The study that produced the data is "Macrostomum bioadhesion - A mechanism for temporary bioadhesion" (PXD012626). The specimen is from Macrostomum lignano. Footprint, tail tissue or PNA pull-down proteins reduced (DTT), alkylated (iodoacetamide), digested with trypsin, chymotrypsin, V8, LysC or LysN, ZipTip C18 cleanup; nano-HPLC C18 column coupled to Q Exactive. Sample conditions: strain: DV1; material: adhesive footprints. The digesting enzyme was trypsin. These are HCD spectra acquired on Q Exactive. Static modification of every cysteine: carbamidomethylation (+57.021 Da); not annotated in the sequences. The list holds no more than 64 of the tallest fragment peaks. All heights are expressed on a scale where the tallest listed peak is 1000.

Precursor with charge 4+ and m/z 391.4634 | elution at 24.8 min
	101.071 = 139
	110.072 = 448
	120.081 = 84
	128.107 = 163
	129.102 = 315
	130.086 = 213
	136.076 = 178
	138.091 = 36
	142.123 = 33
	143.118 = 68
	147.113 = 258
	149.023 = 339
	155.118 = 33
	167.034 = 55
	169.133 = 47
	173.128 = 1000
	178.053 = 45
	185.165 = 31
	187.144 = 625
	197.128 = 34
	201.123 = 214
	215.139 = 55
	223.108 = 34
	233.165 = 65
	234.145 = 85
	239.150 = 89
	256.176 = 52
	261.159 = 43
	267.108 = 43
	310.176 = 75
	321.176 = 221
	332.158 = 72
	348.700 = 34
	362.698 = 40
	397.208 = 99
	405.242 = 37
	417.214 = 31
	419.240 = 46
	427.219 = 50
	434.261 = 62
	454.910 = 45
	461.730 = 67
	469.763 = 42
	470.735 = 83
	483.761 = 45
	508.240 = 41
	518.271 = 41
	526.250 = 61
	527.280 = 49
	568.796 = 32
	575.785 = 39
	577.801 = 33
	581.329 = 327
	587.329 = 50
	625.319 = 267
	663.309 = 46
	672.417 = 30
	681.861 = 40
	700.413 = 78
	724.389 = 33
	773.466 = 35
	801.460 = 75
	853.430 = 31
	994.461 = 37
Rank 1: VTIVRPYAHESYK (confident, 99%)
PTMs: none
Elemental formula: C72H111N19O20
Share of listed intensity explained: 59%
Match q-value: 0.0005
Neutral mass: 1561.824 Da
Fragment ions:
- 173.128: a2
- 187.144: internal-TI-CO
- 110.072: imm H
- 129.102: y1-H2O
- 625.319: y10 2+
- 147.113: y1
- 201.123: b2
- 130.086: y1-NH3
- 136.076: imm Y
- 397.208: y3
- 310.176: y2
- 332.158: y5 2+
- 526.250: y4
- 215.139: internal-TI
- 256.176: internal-VR
- 663.309: y5
- 454.910: y11 3+
- 267.108: internal-HE
- 508.240: y4-H2O
- 681.861: y11 2+
- 575.785: y9 2+
- 994.461: y8
- 197.128: internal-TI-H2O
- 417.214: y10 3+